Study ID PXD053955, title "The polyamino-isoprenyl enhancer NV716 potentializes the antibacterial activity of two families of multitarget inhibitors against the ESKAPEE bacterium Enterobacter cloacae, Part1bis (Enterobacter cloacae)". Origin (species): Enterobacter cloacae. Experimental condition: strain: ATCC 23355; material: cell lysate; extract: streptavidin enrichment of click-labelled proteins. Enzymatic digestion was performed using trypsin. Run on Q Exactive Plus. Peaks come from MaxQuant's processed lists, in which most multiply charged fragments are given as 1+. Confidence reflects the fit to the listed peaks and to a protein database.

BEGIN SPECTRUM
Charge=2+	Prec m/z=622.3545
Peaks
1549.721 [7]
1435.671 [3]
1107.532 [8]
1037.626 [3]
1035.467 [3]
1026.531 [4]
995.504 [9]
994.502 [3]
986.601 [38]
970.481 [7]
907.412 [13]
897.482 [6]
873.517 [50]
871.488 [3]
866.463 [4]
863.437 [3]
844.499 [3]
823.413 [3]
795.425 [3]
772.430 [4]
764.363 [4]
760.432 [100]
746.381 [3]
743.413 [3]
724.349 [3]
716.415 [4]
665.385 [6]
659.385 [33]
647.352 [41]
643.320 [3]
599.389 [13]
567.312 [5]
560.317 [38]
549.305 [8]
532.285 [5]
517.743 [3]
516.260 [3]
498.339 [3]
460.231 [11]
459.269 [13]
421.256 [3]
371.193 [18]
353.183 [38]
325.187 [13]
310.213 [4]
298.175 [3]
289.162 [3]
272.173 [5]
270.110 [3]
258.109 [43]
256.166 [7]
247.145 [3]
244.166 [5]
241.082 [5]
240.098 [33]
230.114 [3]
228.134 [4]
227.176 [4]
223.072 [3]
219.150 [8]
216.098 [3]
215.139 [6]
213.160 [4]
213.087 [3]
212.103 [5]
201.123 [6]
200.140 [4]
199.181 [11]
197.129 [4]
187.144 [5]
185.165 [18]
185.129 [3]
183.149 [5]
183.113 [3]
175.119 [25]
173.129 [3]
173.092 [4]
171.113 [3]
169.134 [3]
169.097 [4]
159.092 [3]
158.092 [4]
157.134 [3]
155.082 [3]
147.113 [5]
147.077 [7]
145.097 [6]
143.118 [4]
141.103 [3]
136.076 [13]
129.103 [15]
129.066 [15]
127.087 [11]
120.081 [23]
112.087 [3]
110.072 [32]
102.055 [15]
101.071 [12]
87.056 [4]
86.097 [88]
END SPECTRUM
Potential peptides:
* EQLLTVTGLNR: very high, 99%
PTMs: none
Calculated monoisotopic mass: 1242.6932 Da
Mass error: +1.0 ppm
Intensity explained: 59%
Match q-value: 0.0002
Neutral mass: 1242.694 Da
Marked peaks: 86.10 Imm-L/I, 87.06 Imm-N, 101.07 Imm-Q, 102.06 a1, 112.09 Imm-R-NH3, 143.12 internal-GL-CO, 158.09 y1-NH3, 171.11 internal-GL, 173.13 internal-TV-CO, 175.12 y1, 183.11 internal-TV-H2O, 187.14 internal-LT-CO, 197.13 internal-LT-H2O, 199.18 internal-LL-CO, 200.14 internal-LN-CO, 201.12 internal-TV, 215.14 internal-LT, 227.18 internal-LL, 228.13 internal-LN, 230.11 a2, 240.10 b2-H2O, 241.08 b2-NH3, 258.11 b2, 289.16 y2, 353.18 b3-H2O, 371.19 b3, 459.27 y4, 560.32 y5, 567.31 b5-H2O, 659.39 y6, 743.41 y7-NH3, 760.43 y7, 873.52 y8, 986.60 y9